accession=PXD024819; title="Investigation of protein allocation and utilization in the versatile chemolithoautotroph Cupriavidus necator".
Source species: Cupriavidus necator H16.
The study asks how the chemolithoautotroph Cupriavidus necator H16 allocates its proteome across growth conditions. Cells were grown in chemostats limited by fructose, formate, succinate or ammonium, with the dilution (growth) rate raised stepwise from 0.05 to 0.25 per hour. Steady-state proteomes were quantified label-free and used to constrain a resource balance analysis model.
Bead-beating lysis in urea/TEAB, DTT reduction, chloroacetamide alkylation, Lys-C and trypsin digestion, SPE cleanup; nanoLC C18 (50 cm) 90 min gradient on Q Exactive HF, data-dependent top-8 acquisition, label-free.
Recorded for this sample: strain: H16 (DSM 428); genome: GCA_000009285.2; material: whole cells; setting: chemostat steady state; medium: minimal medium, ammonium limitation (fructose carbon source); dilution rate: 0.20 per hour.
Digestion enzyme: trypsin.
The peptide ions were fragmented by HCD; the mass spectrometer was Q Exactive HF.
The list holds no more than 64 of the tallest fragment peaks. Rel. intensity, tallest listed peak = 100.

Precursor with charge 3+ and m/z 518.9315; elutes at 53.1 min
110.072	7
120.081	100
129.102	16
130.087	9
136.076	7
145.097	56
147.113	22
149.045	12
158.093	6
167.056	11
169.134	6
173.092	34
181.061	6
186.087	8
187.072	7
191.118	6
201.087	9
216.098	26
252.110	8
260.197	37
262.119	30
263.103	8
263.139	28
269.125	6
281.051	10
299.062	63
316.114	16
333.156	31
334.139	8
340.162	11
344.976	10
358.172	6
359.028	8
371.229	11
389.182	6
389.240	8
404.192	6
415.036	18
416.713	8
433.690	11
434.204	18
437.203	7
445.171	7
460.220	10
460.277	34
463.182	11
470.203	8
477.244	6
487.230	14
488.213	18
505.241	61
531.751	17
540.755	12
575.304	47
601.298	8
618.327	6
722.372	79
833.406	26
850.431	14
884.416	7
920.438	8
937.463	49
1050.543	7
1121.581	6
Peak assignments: y1+ +K at 147.113 | y2+ +L at 260.197 | y3+ +E at 389.240 | y4+ +A at 460.277 | y5+ +D at 575.304 | y6+ +F at 722.372 | y7+ +Q at 850.431 | y8+ +S at 937.463 | y9+ +L at 1050.543 | y10+ +A at 1121.581 | b2+ +TA at 173.092 | b4+ +FN at 434.204 | b5+ +A at 505.241 | b6+ +L at 618.327 | y1-H2O+ at 129.102 | y1-NH3+ at 130.087 | y3-H2O+ at 371.229 | y7-H2O++ at 416.713 | y8-NH3+ at 920.438 | b5-H2O+ at 487.230 | b5-NH3+ at 488.213 | b6-NH3+ at 601.298 | a2+ at 145.097 | a5+ at 477.244 | int NA-CO at 158.093 | int NA at 186.087 | int DA at 187.072 | int AE at 201.087 | int SQ at 216.098 | int FN at 262.119 | int FD at 263.103 | int DAE at 316.114 | int AFN at 333.156 | int FDA at 334.139 | int AFNA at 404.192 | int FDAE at 463.182 | immonium F at 120.081
Best hit: TAFNALSQFDAELK
Estimated probability: 99%
PTMs: none; Molecular formula: C70H107N17O23; Calculated monoisotopic mass: 1553.7726 Da; Precursor mass error: +0.1 ppm; Cleavages seen: 11 of 13; From protein: ABC-type transporter, periplasmic component (H16_A2383, Q0K943); Species: Cupriavidus necator; Precursor neutral mass: 1553.773 Da